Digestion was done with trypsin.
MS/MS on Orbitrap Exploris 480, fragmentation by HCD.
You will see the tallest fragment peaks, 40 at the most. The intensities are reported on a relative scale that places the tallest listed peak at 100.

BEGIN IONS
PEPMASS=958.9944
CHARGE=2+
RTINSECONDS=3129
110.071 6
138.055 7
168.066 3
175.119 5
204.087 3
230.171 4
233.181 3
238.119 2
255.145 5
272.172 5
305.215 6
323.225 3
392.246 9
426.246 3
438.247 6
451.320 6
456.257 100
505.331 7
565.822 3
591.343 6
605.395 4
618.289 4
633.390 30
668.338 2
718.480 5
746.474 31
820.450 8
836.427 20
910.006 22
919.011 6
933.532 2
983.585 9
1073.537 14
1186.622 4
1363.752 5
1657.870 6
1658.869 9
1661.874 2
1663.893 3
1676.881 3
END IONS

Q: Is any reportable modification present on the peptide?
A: Yes. The peptide carries the following: a TMTpro tag on the N-terminus and phosphorylation on S7.

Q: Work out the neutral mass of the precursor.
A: The expression (m/z − 1.00728) × 2 evaluates to 1915.974 Da.

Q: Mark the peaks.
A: 175.12 y1 +R, 272.17 y2 +P, 456.26 y4 +PS, 668.34 y6 +PD, 836.43 y8 +PA, 392.25 b1 +(+304.21)-S, 505.33 b2 +L, 633.39 b3 +Q, 746.47 b4 +L, 255.15 y2-NH3, 438.25 y4-H2O, 1073.54 y11-H3PO4, 1186.62 y12-H3PO4, 983.59 b7-H3PO4, 1363.75 b11-H3PO4, 605.40 a3, 718.48 a4, 910.01 precursor-H3PO4^2, 305.22 whole tag

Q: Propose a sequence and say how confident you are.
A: (+304.21)-SLQLPAS(+79.97)PAPDPSPR (prob. 0.99)

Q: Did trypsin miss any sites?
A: Zero missed sites.

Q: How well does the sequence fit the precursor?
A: The computed m/z is 958.9937; the error is therefore +0.7 ppm.

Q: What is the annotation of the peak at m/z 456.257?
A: m/z 456.257 is identified as y4, representing the last 4 residues (PSPR), charge 1+.

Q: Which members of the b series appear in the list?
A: b1, b2, b3 and b4.